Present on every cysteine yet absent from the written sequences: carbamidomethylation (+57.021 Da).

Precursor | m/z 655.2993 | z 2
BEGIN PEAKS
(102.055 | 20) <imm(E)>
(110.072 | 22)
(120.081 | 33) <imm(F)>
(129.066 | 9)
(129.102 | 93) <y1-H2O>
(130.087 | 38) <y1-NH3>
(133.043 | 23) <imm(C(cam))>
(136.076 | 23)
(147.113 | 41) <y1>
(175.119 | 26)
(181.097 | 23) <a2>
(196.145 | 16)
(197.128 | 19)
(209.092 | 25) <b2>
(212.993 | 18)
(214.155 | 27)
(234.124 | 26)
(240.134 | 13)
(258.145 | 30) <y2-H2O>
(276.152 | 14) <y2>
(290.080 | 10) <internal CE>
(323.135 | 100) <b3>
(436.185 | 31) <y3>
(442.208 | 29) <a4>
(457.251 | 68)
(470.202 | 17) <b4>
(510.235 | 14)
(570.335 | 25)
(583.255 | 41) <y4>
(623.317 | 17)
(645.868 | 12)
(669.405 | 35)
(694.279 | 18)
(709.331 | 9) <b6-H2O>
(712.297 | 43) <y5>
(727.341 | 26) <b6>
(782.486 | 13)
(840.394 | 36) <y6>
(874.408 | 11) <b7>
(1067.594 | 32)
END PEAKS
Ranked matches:
- [-17.0265]-QPNFKEFCEK | 0.99
Modified residues: cyclisation to pyroglutamate on the N-terminus
Monoisotopic mass: 1308.5809 Da
Mass error: +2.4 ppm
Intensity explained: 62%
Backbone bonds with an ion: 8 of 9
Species: Dreissena polymorpha
Measured neutral mass: 1308.584 Da
Order taken from the database: Q1-P2
Probably co-isolated: QIGNNLVIPGGAR (2+), giving 175.12 y1, 457.25 y5, 570.34 y6, 669.41 y7, 782.49 y8, 1067.59 y11

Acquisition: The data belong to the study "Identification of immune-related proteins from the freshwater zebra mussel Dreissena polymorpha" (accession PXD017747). Species of origin: Dreissena polymorpha. Proteolytic enzyme: trypsin. Instrument of acquisition: Q Exactive HF.